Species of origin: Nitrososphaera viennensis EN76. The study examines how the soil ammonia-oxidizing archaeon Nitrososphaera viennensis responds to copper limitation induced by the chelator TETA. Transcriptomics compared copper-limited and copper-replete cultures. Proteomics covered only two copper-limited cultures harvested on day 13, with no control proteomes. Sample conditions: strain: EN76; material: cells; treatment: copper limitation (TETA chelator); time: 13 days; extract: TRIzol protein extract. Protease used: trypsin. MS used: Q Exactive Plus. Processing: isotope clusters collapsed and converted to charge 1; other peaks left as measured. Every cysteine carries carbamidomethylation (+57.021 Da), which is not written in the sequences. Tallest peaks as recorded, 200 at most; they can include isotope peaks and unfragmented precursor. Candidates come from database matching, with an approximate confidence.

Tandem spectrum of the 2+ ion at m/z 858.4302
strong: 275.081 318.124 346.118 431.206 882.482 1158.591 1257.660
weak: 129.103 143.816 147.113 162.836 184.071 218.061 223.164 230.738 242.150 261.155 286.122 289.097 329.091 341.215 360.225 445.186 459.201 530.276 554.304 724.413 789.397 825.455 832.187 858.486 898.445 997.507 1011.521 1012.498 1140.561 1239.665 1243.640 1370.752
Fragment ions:
* 147.11 = y1 +K
* 261.16 = y2 +N
* 360.23 = y3 +V
* 554.30 = y5 +GH
* 724.41 = y7 +GL
* 825.46 = y8 +T
* 882.48 = y9 +G
* 1011.52 = y10 +E
* 1158.59 = y11 +F
* 1257.66 = y12 +V
* 1370.75 = y13 +I
* 218.06 = b2 +GC
* 275.08 = b3 +G
* 346.12 = b4 +A
* 459.20 = b5 +I
* 129.10 = y1-18
* 1239.67 = y12-18
* 318.12 = a4
* 431.21 = a5
* 242.15 = internal GAI
* 289.10 = internal CGA
Top hit: GCGAIVFEGTGLGHVNK - 99%
Chemical formula: C74H118N22O23S
Calculated monoisotopic mass: 1714.8461 Da
Mass error: -0.1 ppm
Share of listed intensity explained: 85%
Cleavages seen: 13 of 16
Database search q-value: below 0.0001
Taxon: Nitrososphaera viennensis
Measured neutral mass: 1714.846 Da
Order not fixed by the main ion series: G1-C2, G11-L12, G13-H14